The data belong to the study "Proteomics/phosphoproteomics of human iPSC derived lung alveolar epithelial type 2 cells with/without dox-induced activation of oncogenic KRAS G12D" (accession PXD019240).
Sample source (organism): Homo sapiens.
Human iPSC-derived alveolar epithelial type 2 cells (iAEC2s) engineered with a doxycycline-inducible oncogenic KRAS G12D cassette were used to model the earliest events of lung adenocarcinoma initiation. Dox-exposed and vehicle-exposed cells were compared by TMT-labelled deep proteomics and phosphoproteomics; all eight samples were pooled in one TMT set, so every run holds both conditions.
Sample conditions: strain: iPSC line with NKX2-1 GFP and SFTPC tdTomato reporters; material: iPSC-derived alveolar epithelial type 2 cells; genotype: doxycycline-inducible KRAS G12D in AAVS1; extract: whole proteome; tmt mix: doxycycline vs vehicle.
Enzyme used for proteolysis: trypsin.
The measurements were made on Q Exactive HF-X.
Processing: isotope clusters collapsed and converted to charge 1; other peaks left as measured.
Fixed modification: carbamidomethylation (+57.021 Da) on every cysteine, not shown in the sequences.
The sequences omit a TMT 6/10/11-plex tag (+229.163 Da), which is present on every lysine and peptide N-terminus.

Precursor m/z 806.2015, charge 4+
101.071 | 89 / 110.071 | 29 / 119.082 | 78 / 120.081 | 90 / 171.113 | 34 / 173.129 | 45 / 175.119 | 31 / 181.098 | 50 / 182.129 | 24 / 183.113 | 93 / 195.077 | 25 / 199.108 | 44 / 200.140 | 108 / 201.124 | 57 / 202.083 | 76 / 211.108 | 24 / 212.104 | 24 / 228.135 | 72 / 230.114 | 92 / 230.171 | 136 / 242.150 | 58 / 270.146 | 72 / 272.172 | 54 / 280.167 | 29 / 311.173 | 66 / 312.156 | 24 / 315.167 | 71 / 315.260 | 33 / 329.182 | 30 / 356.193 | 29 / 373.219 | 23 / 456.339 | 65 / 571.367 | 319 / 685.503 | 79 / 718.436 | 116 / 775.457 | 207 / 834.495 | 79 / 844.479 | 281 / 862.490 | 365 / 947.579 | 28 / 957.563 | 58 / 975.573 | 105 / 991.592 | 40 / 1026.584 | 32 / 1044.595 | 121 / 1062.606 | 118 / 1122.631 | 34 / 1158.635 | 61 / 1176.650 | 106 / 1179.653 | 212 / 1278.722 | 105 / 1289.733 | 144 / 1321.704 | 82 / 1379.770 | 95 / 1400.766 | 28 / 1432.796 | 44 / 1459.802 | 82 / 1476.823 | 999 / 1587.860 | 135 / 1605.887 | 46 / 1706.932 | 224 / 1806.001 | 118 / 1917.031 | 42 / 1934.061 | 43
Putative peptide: LLDFGSLSNLQVTQPTVGMNFKTPR
Confidence in the match: very strong, 99%
Mods: only the fixed ones
Calculated monoisotopic mass: 3220.7684 Da
Precursor mass error: +2.6 ppm
Share of listed intensity explained: 84%
Source protein: Small ribosomal subunit protein eS17 (RPS17, P08708)
Protein positions: 108-132
Peak annotations:
101.071: Imm-Q
120.081: Imm-F
171.113: internal PT-CO
173.129: internal SL-CO
175.119: y1
181.098: internal PT-H2O
183.113: internal SL-H2O
199.108: internal PT
200.140: internal NL-CO
201.124: internal SL
202.083: internal SN
212.104: internal TQ-H2O
228.135: internal NL
230.114: internal TQ
230.171: whole tag
242.150: internal LQ
272.172: y2
311.173: internal QVT-H2O
315.167: internal LSN
315.260: a1
329.182: internal QVT
356.193: y3-NH3
373.219: y3
456.339: b2
571.367: b3
718.436: b4
775.457: b5
834.495: a6
844.479: b6-H2O
862.490: b6
947.579: a7
957.563: b7-H2O
975.573: b7
991.592: y6
1044.595: b8-H2O
1062.606: b8
1122.631: y7
1158.635: b9-H2O
1176.650: b9
1179.653: y8
1278.722: y9
1289.733: b10
1379.770: y10
1400.766: b11-NH3
1459.802: y11-NH3
1476.823: y11
1587.860: y12-NH3